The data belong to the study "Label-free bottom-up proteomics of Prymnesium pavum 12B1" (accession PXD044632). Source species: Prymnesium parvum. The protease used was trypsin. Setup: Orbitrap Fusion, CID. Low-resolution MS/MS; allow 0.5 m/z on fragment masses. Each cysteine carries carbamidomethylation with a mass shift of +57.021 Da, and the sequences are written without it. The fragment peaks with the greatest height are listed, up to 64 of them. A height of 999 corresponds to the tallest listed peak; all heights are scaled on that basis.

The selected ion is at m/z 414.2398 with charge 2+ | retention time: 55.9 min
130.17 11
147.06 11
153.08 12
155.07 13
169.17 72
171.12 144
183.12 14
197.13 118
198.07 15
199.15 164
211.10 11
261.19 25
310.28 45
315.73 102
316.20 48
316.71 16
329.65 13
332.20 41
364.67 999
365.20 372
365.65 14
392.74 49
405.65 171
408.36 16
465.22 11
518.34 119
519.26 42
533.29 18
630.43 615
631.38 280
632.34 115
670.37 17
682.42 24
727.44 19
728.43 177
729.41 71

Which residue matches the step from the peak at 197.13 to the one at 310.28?
The residue matching the gap of 113.15 is leucine or isoleucine (L/I), residue mass 113.08.

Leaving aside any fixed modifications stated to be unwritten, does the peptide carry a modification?
No, none.

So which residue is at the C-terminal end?
Lysine, written K.

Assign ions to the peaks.
169.17 is a2; 197.13 is b2; 261.19 is y3; 310.28 is b3; 316.20 is y6++; 332.20 is y4; 364.67 is y7++; 518.34 is y5; 519.26 is y5 M+1; 631.38 is y6; 632.34 is y6 M+1; 728.43 is y7; 729.41 is y7 M+1

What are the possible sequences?
VPIWAGGK 99%

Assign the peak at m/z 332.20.
It is y4 at m/z 332.20: the last 4 residues (AGGK), charge 1+.

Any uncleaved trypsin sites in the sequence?
None were missed.

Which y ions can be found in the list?
y3, y4, y5, y6 and y7.

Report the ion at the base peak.
That's y7++ at m/z 364.67, in other words the last 7 residues (PIWAGGK), charge 2+.